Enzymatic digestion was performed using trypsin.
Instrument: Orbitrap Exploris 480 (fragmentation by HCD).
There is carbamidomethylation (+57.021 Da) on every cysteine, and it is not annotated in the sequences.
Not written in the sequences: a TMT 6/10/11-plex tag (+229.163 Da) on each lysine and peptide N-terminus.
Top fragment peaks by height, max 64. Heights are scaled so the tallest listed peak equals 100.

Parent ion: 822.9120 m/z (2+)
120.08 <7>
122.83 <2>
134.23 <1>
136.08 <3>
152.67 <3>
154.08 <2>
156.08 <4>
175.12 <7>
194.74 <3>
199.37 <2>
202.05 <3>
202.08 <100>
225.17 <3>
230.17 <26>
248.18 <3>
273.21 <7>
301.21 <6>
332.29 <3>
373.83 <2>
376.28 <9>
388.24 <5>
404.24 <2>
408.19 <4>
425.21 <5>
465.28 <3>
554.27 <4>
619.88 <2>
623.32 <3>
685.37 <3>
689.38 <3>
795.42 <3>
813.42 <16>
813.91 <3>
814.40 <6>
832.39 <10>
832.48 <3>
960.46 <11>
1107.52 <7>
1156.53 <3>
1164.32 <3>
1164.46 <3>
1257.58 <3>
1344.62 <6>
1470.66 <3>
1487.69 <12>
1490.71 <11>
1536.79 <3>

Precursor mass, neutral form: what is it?
Using (m/z − 1.00728) × 2, the mass is 1643.809 Da.

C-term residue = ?
R, that is, arginine.

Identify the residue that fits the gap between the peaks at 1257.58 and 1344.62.
With a residue mass of 87.03, serine (S) matches the gap of 87.04.

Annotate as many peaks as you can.
230.17 -> whole tag, 813.42 -> y6, 960.46 -> b7, 832.39 -> b6, 175.12 -> y1, 1107.52 -> b8, 273.21 -> a1, 120.08 -> imm(F), 814.40 -> parent-NH3++, 301.21 -> b1, 1344.62 -> y11, 388.24 -> b2, 425.21 -> y3, 408.19 -> y3-NH3, 1156.53 -> y9, 136.08 -> imm(Y), 1257.58 -> y10, 813.91 -> parent-H2O++, 795.42 -> y6-H2O, 685.37 -> y5

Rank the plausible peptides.
ASTNNDQFIYSR, 0.99

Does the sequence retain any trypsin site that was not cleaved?
None.

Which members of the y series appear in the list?
y1, y3, y5, y6, y9, y10 and y11.